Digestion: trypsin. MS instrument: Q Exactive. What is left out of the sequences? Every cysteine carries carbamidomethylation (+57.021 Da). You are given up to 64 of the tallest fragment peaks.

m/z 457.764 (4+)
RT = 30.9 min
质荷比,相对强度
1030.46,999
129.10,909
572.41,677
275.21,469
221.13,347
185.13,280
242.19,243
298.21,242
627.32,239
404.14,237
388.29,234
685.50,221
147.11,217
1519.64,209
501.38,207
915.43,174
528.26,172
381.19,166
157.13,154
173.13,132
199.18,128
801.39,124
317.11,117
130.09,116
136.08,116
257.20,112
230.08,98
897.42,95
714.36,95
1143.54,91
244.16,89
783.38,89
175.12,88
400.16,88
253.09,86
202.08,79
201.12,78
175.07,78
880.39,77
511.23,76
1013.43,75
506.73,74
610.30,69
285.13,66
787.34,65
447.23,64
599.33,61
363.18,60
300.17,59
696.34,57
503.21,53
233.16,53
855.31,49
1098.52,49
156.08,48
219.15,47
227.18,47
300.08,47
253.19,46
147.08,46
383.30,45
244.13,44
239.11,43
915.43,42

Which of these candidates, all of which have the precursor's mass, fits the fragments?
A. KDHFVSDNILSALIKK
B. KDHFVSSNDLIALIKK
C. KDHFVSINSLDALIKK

Candidate B. Tally of matched b and y ions: 10 for A, 15 for B and 10 for C.

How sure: confident
Explained peaks: 129.10: y1-H2O, 130.09: y1-NH3, 147.08: int. SS-CO, 147.11: y1, 157.13: int. IA-CO, 175.07: int. SS, 185.13: int. IA, 199.18: int. LI-CO, 202.08: int. SN, 227.18: int. LI, 230.08: int. ND, 242.19: int. IK, 244.13: b2, 253.09: int. DH, 257.20: y2-H2O, 275.21: y2, 285.13: int. HF, 298.21: int. LIA, 317.11: int. SND, 363.18: b3-H2O, 381.19: b3, 388.29: y3, 400.16: int. DHF, 404.14: int. SSND, 501.38: y4, 506.73: b9-H2O²⁺, 511.23: b4-NH3, 528.26: b4, 572.41: y5, 599.33: a5, 610.30: b5-NH3, 627.32: b5, 685.50: y6, 696.34: b6-H2O, 714.36: b6, 783.38: b7-H2O, 801.39: b7, 897.42: b8-H2O, 915.43: b8, 1013.43: b9-NH3, 1030.46: b9, 1143.54: b10